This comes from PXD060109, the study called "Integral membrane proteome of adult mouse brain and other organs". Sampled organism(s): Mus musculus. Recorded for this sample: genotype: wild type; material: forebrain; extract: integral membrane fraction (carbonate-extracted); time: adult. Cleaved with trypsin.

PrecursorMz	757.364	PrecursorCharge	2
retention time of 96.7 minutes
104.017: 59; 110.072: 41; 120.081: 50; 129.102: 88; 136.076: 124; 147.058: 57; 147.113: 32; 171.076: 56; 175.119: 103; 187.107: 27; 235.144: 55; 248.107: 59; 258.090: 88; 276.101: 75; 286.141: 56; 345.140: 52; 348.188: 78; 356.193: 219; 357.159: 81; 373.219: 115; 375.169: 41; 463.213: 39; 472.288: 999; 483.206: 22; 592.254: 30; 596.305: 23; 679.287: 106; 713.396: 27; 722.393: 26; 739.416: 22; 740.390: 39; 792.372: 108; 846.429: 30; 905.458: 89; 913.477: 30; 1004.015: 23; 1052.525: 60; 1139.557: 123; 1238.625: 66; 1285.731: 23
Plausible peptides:
#1 C(pam)TVSFLLSEDGSGK (confidence 70%)
Precursor neutral mass: 1512.713 Da
Assignments: {"120.08": "immonium F", "129.10": "y1-H2O", "147.06": "a1", "147.11": "y1", "187.11": "y2-NH3", "248.11": "a2", "258.09": "b2-H2O", "276.10": "b2", "348.19": "y4", "357.16": "b3-H2O", "375.17": "b3", "463.21": "y5", "592.25": "y6", "679.29": "y7", "792.37": "y8", "905.46": "y9", "1052.53": "y10", "1139.56": "y11", "1238.63": "y12"}